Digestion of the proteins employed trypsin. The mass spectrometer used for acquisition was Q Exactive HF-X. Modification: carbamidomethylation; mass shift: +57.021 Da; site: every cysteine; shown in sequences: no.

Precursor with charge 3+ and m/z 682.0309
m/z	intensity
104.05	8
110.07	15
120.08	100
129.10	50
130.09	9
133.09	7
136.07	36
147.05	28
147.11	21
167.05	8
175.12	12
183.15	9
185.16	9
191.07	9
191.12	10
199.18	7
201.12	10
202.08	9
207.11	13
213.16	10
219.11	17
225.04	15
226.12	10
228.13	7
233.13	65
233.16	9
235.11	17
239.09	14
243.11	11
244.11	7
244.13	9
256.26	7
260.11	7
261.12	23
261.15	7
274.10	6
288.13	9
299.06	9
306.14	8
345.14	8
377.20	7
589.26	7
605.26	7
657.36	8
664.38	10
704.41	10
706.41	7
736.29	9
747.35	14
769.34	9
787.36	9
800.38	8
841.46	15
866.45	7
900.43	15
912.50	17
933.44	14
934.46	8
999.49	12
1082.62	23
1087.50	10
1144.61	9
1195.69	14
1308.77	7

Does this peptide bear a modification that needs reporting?
No, nothing to report.

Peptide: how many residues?
19 amino acid residues.

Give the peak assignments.
147.11: y1 +K
377.20: y3 +TE
704.41: y6 +TLL
841.46: y7 +H
912.50: y8 +A
1082.62: y10 +GI
1195.69: y11 +I
1308.77: y12 +L
261.12: b2 +PY
605.26: b6
736.29: b7 +M
129.10: y1-H2O
130.09: y1-NH3
243.11: b2-H2O
233.13: a2
260.11: int. GAM
274.10: int. TDG
345.14: int. TDGA
104.05: immonium M
110.07: immonium H
136.07: immonium Y

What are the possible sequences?
PYTDGAMLIGIAHTLLTEK
Assignment confidence: very strong
Alternatives: nothing close

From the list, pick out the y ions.
y1, y3, y6, y7, y8, y10, y11 and y12.

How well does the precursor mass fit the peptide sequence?
The calculated m/z is 682.0310, so the error is -0.1 ppm.

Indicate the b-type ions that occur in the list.
b2, b6 and b7.